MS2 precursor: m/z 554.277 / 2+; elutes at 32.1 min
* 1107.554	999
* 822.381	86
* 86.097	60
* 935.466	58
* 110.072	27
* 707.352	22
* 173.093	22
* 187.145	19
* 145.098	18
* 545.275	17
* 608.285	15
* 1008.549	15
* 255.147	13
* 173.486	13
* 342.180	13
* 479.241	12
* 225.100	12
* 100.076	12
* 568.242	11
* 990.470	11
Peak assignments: L/I immonium = 86.10, y1-18 = 100.08, H immonium = 110.07, a2 = 145.10, b2 = 173.09, y2 = 255.15, y3 = 342.18, y4 = 479.24, p-18^2 = 545.28, y5 = 608.29, y6 = 707.35, y7 = 822.38, y8 = 935.47, b9 = 990.47, p = 1107.55
Match: ATIDVEHSHV - firm, 99%
Mods: none
Formula: C47H74N14O17
Monoisotopic mass: 1106.5356 Da
Share of listed intensity explained: 95%
Backbone bonds with an ion: 8 of 9
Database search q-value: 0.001
Neutral mass: 1106.539 Da

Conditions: Species of origin: Homo sapiens. Conditions of this sample: run type: fraction series; strain: SK-N-MC expressing HLA-A*02:01; material: cells; health: Ewing sarcoma; treatment: untreated; extract: HLA class I peptides (bb7.2 immunoprecipitation); fraction: 3. The peptides were analyzed without enzymatic digestion. Spectrometer: Orbitrap Fusion.